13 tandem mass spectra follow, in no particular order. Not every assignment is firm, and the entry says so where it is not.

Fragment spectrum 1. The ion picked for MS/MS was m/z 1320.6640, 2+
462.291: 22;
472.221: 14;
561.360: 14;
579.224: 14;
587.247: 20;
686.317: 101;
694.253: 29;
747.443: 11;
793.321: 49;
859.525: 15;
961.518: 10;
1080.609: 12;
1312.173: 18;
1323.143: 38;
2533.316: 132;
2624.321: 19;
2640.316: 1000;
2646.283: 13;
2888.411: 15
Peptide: M(+31.99)C(+57.02)LAADVPLIESGTAGYLGQVTTIK (confidence 0.40)
Annotation: 462.291 [y4], 561.360 [y5], 579.224 [b5], 694.253 [b6], 793.321 [b7], 859.525 [y8], 2640.316 [precursor]

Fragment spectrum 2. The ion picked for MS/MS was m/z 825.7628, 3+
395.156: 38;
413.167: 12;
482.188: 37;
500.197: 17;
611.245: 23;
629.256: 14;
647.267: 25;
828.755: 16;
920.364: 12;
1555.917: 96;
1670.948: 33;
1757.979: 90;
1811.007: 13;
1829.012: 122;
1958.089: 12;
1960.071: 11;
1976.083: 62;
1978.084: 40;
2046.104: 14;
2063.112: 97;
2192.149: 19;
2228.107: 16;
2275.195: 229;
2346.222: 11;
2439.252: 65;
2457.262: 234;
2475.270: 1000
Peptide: EAT(-18.01)ESFASDPILYRPVAVALDTK (confidence 0.30); else E(-18.01)ATESFASDPILYRPVAVALDTK (confidence 0.05)
Annotation under the best match: 395.156 [b4-H2O], 413.167 [b4], 482.188 [b5-H2O], 500.197 [b5], 629.256 [b6-H2O], 647.267 [b6], 920.364 [b9], 1555.917 [y14], 1670.948 [y15], 1757.979 [y16], 1811.007 [y17-H2O], 1829.012 [y17], 1958.089 [y18-H2O], 1976.083 [y18], 2046.104 [y19-NH3], 2063.112 [y19], 2192.149 [y20], 2228.107 [b21], 2275.195 [y21], 2346.222 [y22], 2475.270 [precursor]

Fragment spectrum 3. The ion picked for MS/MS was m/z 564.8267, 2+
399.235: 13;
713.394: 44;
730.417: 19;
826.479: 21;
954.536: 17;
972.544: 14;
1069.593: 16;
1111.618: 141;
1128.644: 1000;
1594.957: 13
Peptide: RLESLNIQR (confidence 0.90)
Modifications: none
Theoretical neutral mass: 1127.6411 Da
Precursor error: -2.0 ppm
Explained intensity: 87%
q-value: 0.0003
Protein's organism: Mus musculus
Residues whose order the peaks leave open: L2-E3, S4-N6
Annotation: 399.235 [b3], 713.394 [b6], 730.417 [y6], 826.479 [b7], 954.536 [b8], 972.544 [y8], 1128.644 [precursor]

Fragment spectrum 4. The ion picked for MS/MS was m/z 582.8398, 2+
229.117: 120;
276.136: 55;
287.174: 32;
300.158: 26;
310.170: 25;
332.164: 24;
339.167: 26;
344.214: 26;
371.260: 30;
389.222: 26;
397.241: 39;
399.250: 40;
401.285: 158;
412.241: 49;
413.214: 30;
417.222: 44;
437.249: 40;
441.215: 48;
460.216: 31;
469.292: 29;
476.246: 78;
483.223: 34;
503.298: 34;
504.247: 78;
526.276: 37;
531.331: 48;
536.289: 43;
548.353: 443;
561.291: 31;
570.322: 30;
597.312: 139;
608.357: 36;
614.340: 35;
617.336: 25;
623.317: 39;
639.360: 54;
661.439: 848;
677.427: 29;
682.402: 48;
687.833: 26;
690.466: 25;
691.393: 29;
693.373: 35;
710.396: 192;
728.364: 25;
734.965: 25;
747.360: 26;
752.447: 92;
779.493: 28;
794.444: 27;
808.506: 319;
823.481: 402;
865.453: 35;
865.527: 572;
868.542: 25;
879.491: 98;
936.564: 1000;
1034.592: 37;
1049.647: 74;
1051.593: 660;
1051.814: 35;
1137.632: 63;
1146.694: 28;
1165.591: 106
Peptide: LDAGFLFLLR (confidence 0.99)
Modifications: none
Theoretical neutral mass: 1163.6703 Da
Precursor error: -4.5 ppm
Explained intensity: 64%
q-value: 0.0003
Protein's organism: Mus musculus
Residues whose order the peaks leave open: L8-R10
Annotation: 229.117 [b2], 276.136 [int AGF], 300.158 [b3], 339.167 [b4-H2O], 401.285 [y3], 476.246 [a5], 504.247 [b5], 531.331 [y4-NH3], 548.353 [y4], 617.336 [b6], 661.439 [y5], 808.506 [y6], 865.527 [y7], 936.564 [y8], 1051.593 [y9]

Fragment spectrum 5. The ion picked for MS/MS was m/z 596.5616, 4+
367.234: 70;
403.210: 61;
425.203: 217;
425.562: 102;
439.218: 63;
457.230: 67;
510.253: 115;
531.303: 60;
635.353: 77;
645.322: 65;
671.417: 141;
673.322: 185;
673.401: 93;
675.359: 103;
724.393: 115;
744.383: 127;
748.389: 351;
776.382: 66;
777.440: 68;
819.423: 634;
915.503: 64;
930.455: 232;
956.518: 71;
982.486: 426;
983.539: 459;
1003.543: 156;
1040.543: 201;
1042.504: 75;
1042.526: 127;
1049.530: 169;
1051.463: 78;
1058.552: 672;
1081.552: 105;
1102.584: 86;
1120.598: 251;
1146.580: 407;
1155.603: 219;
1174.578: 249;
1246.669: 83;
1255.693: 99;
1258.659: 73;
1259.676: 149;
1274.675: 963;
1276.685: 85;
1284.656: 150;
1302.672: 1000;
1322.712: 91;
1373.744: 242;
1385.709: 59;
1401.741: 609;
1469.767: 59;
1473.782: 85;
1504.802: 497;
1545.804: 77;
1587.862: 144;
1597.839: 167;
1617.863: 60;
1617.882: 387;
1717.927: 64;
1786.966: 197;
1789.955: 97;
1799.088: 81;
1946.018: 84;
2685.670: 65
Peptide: KPPAHVFHSGPFVYAN(-17.03)ILDYK (confidence 0.40)
Annotation: 403.210 [int PPAH], 425.203 [y3], 439.218 [int N(-17.03)ILD], 531.303 [b5], 748.389 [y6], 777.440 [b7], 819.423 [y7], 982.486 [y8], 1040.543 [b10-H2O], 1058.552 [b10], 1081.552 [y9], 1155.603 [b11], 1274.675 [a12], 1284.656 [b12-H2O], 1302.672 [b12], 1373.744 [a13], 1401.741 [b13]

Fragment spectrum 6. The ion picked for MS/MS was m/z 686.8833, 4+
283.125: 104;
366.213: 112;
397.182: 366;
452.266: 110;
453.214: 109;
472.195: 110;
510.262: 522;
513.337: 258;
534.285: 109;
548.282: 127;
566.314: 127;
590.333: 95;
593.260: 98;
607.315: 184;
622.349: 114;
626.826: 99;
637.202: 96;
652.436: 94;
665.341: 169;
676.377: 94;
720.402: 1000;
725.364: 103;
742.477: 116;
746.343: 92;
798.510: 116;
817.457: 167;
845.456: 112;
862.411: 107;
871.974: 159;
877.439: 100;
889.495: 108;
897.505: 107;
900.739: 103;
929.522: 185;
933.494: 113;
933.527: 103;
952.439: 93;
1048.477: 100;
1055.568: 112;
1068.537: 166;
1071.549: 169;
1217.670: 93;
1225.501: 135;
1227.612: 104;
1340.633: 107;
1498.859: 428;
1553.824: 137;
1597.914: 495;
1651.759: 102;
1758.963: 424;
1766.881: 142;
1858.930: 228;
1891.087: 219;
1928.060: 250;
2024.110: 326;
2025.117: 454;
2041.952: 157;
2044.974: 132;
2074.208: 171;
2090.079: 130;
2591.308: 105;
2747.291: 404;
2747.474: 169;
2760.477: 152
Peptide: STHALPIPAVC(+57.02)VTYEHLITKPVLGK (confidence 0.90)
Modifications: carbamidomethylation on C11
Theoretical neutral mass: 2743.5095 Da
Precursor error: -2.0 ppm
Explained intensity: 38%
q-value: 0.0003
Protein's organism: Mus musculus
Residues whose order the peaks leave open: S1-A4, A9-C11, T13-I18, T19-K20, P21-K25
Annotation: 397.182 [b4], 510.262 [b5], 513.337 [y5], 607.315 [b6], 665.341 [b13-H2O^2+], 720.402 [b7], 742.477 [y7], 817.457 [b8], 1498.859 [y13], 1597.914 [y14], 1928.060 [y17], 2025.117 [y18]

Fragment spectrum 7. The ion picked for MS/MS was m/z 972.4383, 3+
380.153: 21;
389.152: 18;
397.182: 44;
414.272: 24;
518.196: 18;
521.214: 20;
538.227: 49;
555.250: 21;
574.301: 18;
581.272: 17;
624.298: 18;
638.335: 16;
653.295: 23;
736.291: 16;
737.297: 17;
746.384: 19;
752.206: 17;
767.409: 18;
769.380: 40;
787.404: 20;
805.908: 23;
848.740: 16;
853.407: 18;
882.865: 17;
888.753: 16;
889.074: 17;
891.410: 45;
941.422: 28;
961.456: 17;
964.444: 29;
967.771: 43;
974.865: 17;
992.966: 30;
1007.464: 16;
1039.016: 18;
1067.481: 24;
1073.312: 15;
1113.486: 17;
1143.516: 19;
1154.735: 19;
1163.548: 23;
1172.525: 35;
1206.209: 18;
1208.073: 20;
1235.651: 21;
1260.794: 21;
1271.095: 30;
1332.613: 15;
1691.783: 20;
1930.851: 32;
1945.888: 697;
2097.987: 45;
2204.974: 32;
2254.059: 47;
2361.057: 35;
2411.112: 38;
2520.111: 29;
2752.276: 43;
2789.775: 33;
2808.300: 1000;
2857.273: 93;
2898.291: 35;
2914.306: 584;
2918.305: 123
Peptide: GPNGASAGVAAQH(+15.99)SQC(+57.02)FAAWYGHC(+57.02)PGLK (confidence 0.25); else GPNGASAGVAAQHSQC(+57.02)FAAW(+15.99)YGHC(+57.02)PGLK (confidence 0.10)
Annotation under the best match: 380.153 [b5-NH3], 397.182 [b5], 414.272 [y4], 538.227 [b7-NH3], 555.250 [b7], 574.301 [y5], 853.407 [b11], 891.410 [y15^2+], 964.444 [b12-NH3], 1067.481 [y18^2+], 1143.516 [y20-H2O^2+], 1172.525 [y21-NH3^2+], 1332.613 [b15-NH3], 2204.974 [b22], 2361.057 [y21]

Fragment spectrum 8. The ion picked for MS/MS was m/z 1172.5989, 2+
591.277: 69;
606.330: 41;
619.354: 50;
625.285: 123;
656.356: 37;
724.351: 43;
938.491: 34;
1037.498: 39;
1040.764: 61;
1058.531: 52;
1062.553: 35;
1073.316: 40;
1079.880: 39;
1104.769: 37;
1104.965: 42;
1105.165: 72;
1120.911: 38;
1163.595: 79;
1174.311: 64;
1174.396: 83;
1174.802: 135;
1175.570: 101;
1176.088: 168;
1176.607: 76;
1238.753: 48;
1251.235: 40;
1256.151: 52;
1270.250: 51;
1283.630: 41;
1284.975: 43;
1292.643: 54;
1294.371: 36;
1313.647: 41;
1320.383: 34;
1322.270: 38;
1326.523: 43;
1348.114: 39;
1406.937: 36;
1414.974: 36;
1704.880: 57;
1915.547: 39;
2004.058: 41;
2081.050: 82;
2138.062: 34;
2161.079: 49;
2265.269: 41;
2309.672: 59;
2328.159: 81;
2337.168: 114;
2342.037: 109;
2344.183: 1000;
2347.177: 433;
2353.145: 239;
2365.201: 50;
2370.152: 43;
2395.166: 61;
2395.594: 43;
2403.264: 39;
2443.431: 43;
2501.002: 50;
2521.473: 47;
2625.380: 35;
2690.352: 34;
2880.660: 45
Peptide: LHIQNPSFSQINQLVSTIM(+15.99)SA (confidence 0.60)
Annotation: 606.330 [b5], 625.285 [y6], 724.351 [y7], 1163.595 [precursor-H2O^2+], 2004.058 [b18-NH3], 2344.183 [precursor]

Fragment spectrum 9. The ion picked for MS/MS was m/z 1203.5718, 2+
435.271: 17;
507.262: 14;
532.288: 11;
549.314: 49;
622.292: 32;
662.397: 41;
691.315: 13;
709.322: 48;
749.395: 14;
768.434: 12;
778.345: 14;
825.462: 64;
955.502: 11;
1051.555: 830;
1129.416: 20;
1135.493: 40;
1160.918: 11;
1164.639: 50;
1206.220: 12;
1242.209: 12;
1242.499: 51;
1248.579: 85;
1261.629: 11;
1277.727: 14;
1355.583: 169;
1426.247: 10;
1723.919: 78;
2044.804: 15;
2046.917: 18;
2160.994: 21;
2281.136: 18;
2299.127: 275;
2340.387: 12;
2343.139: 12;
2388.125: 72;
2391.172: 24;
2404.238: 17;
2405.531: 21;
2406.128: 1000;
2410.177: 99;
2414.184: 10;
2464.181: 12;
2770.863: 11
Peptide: VFIMDNC(+47.98)EELIPEYLNFIR (confidence 0.35)
Annotation: 435.271 [y3], 532.288 [y4-NH3], 549.314 [y4], 662.397 [y5], 825.462 [y6], 1051.555 [y8], 1129.416 [b9], 1164.639 [y9], 1242.499 [b10], 1277.727 [y10], 1355.583 [b11], 2046.917 [y16], 2406.128 [precursor]

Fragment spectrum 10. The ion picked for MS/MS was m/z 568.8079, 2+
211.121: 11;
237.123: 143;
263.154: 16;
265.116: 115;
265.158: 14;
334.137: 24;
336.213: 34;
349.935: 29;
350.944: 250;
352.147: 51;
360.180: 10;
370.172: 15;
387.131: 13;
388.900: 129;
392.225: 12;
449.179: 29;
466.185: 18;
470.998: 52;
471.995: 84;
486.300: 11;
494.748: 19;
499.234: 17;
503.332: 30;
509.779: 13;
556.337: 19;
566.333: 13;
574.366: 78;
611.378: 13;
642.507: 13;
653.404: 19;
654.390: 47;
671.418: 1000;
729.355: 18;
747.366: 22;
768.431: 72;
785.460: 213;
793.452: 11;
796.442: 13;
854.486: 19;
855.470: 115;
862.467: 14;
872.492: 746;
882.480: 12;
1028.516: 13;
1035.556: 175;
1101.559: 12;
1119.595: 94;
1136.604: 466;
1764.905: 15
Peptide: TYSGIIHAFK (confidence 0.65)
Annotation: 237.123 [a2], 265.116 [b2], 334.137 [b3-H2O], 352.147 [b3], 768.431 [y7-NH3], 785.460 [y7], 854.486 [y8-H2O], 855.470 [y8-NH3], 872.492 [y8], 1035.556 [y9], 1136.604 [precursor]

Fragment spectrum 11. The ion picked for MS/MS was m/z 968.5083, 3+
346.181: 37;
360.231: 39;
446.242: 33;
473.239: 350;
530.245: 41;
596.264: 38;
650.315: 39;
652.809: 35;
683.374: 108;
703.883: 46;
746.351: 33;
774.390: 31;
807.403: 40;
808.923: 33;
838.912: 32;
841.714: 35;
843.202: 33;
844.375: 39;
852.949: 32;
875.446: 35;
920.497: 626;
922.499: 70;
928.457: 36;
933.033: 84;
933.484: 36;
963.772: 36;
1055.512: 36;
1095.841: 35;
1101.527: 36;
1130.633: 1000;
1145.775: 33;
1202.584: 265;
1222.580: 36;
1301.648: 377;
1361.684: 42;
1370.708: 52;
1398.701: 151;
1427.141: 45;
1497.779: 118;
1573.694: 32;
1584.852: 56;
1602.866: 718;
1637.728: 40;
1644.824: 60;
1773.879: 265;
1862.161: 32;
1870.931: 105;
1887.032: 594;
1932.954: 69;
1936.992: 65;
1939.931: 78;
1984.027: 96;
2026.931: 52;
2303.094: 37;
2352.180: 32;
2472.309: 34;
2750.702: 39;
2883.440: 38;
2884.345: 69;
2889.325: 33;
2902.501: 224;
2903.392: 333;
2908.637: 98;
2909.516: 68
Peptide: AQDEHLITFFVPVFEPLPPQYFIR (confidence 0.90)
Modifications: none
Theoretical neutral mass: 2902.5058 Da
Precursor error: -0.9 ppm
Explained intensity: 60%
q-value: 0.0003
Protein's organism: Mus musculus
Residues whose order the peaks leave open: A1-I7, T8-F9, P18-R24
Annotation: 473.239 [int PVFE], 683.374 [int PVFEPL], 703.883 [y11^2+], 807.403 [b7], 920.497 [y7], 1055.512 [b9], 1130.633 [y9], 1202.584 [b10], 1301.648 [b11], 1370.708 [a12], 1398.701 [b12], 1497.779 [b13], 1584.852 [y13-H2O], 1602.866 [y13], 1644.824 [b14], 1773.879 [b15], 1870.931 [b16], 1984.027 [b17]

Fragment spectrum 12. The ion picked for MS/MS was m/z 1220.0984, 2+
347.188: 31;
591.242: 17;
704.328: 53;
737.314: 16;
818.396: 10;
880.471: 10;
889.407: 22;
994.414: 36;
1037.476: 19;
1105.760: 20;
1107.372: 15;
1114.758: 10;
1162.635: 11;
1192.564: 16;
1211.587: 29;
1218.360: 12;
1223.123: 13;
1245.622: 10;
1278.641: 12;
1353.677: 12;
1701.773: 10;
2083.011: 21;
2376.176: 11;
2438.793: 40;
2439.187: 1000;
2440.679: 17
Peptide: GADISM(+15.99)IGQFGVGFYSAYLVAEK (confidence 0.90)
Modifications: oxidation on M6
Theoretical neutral mass: 2438.1828 Da
Precursor error: -0.2 ppm
Explained intensity: 81%
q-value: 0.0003
Residues whose order the peaks leave open: G1-I4, S5-M6, G8-Q9, F10-V12, G13-Y15, S16-V20, A21-K23
Annotation: 347.188 [y3], 591.242 [b6], 704.328 [b7], 880.471 [y8], 889.407 [b9], 1192.564 [b12], 1211.587 [precursor-NH3^2+], 2083.011 [y19], 2439.187 [precursor]

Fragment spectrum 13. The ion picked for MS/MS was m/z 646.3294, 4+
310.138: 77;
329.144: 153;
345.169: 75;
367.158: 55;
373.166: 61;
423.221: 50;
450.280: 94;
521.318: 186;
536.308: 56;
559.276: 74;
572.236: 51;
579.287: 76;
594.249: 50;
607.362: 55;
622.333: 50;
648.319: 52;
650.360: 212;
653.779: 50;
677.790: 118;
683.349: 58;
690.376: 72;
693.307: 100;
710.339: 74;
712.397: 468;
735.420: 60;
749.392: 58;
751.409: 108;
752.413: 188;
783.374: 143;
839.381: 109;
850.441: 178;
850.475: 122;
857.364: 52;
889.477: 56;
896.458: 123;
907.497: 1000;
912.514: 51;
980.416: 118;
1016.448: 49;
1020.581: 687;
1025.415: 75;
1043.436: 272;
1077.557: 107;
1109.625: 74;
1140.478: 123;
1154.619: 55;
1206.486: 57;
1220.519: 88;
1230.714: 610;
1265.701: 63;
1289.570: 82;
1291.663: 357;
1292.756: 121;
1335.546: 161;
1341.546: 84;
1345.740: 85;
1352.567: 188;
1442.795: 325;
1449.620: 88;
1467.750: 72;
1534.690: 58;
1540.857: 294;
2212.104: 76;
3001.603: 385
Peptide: WWTHVEM(+15.99)GPPDPILGVTEAFKR (confidence 0.99)
Modifications: oxidation on M7
Theoretical neutral mass: 2581.2788 Da
Precursor error: +3.8 ppm
Explained intensity: 48%
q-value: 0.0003
Protein's organism: Mus musculus
Residues whose order the peaks leave open: T3-V5, M7-G8, F20-R22
Annotation: 310.138 [int PPD], 345.169 [a2], 367.158 [int GPPD], 373.166 [b2], 423.221 [int PDPI], 450.280 [y3], 521.318 [y4], 536.308 [int PDPIL], 650.360 [y5], 710.339 [b5], 751.409 [y6], 839.381 [b6], 850.475 [y7], 907.497 [y8], 1020.581 [y9], 1043.436 [b8], 1230.714 [y11], 1345.740 [y12], 1352.567 [b11], 1442.795 [y13], 1449.620 [b12]

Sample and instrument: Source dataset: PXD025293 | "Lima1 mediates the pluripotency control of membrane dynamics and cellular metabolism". The specimen is from Mus musculus. The digestion used trypsin. Data were collected on timsTOF Pro. Where isotope peaks gave a fragment's charge, it was converted to its singly charged m/z.